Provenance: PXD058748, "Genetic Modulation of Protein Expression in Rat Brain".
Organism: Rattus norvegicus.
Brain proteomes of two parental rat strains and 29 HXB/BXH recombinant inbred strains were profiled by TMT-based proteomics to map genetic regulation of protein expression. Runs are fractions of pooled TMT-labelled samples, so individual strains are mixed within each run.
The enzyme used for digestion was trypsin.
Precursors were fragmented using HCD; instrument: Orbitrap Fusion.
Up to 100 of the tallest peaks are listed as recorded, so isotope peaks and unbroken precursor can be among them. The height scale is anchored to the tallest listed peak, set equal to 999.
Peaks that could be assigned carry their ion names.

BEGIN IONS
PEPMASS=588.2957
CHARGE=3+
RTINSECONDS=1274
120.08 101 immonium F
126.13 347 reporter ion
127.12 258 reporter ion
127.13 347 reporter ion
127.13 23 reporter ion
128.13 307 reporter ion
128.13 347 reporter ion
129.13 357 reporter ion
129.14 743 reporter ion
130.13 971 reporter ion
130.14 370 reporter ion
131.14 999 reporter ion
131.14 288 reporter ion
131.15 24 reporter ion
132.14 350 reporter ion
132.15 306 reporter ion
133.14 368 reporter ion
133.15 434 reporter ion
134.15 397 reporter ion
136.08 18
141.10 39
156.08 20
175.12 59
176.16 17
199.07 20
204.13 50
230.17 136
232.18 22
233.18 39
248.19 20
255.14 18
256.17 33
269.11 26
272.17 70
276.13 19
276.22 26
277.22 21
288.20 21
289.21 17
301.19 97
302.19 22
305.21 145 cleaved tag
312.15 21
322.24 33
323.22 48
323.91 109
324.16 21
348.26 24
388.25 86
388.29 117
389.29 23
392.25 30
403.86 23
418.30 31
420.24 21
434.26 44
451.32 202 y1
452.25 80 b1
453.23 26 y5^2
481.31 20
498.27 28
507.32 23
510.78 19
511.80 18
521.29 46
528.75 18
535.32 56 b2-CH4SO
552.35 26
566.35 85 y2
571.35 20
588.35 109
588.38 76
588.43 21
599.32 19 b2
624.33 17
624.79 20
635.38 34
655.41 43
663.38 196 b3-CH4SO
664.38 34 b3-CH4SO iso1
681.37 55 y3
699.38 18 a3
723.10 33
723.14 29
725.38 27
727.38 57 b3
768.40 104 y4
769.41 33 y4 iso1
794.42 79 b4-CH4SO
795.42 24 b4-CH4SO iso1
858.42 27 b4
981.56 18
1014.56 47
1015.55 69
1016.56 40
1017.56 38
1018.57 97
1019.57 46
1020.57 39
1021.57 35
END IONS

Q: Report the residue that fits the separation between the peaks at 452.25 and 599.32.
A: With a residue mass of 147.07, phenylalanine (F) matches the gap of 147.07.

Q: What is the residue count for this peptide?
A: It contains 9 residues.

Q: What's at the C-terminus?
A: Lysine (K).

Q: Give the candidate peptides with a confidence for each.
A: [TMTpro]-M[Oxidation]FQMHSDDK[TMTpro], probability 0.99

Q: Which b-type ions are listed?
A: b1, b2, b3 and b4.

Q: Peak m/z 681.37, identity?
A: m/z 681.37: y3, the last 3 residues (DDK), charge 1+.

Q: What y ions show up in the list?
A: y1, y2, y3, y4 and y5.